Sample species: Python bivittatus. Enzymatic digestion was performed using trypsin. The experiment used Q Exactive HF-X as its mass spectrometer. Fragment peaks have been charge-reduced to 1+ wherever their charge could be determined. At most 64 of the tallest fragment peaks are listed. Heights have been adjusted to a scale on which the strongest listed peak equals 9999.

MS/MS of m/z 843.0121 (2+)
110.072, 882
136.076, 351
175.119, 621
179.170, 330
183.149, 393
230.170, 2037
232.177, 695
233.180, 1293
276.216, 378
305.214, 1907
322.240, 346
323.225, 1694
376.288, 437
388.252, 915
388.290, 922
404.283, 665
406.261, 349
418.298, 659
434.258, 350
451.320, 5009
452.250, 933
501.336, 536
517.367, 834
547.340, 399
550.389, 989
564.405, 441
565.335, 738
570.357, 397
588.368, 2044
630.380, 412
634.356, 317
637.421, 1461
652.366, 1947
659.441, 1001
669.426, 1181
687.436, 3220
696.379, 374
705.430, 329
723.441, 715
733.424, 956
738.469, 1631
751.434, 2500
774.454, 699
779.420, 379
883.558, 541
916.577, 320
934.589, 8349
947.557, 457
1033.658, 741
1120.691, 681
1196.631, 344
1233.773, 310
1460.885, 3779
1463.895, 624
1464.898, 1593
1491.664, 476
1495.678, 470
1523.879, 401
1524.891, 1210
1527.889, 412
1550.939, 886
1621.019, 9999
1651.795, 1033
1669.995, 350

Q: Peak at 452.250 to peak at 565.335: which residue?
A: Subtraction gives 113.085, which matches the residue mass of leucine or isoleucine (L/I) (113.084).

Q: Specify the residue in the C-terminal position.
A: Lysine (K).

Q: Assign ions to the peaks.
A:
* 451.320 = y1 +K(tmtpro)
* 550.389 = y2 +V
* 637.421 = y3 +S
* 738.469 = y4 +T
* 934.589 = y6 +PV
* 1033.658 = y7 +V
* 1120.691 = y8 +S
* 1233.773 = y9 +L
* 452.250 = b1 +(tmtpro)-M(ox)
* 565.335 = b2 +L
* 652.366 = b3 +S
* 751.434 = b4 +V
* 947.557 = b6 +PV
* 916.577 = y6-H2O
* 501.336 = b2-CH4SO
* 588.368 = b3-CH4SO
* 634.356 = b3-H2O
* 687.436 = b4-CH4SO
* 733.424 = b4-H2O
* 883.558 = b6-CH4SO
* 723.441 = a4
* 305.214 = intact tag

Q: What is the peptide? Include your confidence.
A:
1) (tmtpro)-M(ox)LSVPVTSVK(tmtpro) (99%)

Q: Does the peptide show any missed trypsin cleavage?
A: It has none.

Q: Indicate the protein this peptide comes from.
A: Armadillo repeat-containing protein 10 isoform X1 (ARMC10, A0A9F2QUN5), residues 142 to 151.

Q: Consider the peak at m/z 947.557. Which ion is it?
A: The peak at m/z 947.557 is assigned to b6, which represents the first 6 residues (MLSVPV), charge 1+.

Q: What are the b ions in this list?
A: b1, b2, b3, b4 and b6.